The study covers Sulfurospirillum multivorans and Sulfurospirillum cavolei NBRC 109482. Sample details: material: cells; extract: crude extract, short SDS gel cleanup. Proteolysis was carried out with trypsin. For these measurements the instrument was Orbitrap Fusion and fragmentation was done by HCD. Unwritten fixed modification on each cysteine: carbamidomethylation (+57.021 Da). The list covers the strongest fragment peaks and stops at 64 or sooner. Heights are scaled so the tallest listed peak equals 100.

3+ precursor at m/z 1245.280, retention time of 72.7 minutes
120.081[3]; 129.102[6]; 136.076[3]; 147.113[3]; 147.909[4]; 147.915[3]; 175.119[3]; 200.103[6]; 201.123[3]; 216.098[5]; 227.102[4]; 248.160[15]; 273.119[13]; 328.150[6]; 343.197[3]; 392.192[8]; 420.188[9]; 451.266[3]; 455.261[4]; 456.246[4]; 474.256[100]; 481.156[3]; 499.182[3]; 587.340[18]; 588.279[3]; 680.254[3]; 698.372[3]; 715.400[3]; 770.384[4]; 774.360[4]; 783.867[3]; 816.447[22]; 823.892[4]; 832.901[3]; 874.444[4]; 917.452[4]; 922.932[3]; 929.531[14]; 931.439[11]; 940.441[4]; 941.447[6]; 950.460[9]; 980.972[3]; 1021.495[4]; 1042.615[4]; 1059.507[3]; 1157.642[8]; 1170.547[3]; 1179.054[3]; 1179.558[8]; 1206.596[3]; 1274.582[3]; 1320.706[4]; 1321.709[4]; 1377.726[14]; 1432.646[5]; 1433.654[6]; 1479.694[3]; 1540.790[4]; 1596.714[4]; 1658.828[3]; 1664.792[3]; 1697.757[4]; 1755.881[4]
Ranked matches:
* TGNFPAGTKPYASGESVNTVTNYGYDIITQIPETK 0.99
Mods: none
Explained intensity: 79%
Bond coverage: 19 of 34
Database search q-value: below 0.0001
Stretches of unproven order: T1-N3, P5-A6, G7-K9, P10-V17, N18-T19, T21-N22, P32-E33
Labelled peaks:
120.081,imm F
129.102,y1-H2O+
136.076,imm Y
147.113,y1+
201.123,TV internal
216.098,NT internal
227.102,PE internal
248.160,y2+
273.119,b3+
328.150,PET internal
343.197,ITQ internal
392.192,a4+
420.188,b4+
455.261,PAGTK internal
456.246,y4-H2O+
474.256,y4+
499.182,YGYD internal
587.340,y5+
588.279,b6+
698.372,y6-NH3+
715.400,y6+
774.360,b16-H2O++
816.447,y7+
823.892,b17-H2O++
832.901,b17++
874.444,b9+
929.531,y8+
931.439,b19-H2O++
940.441,b19++
980.972,b20-H2O++
1042.615,y9+
1157.642,y10+
1170.547,b23-NH3++
1179.054,b23++
1179.558,b23++ iso1
1320.706,y11+
1321.709,y11+ iso1
1377.726,y12+
1540.790,y13+
1664.792,b17+
1755.881,y15+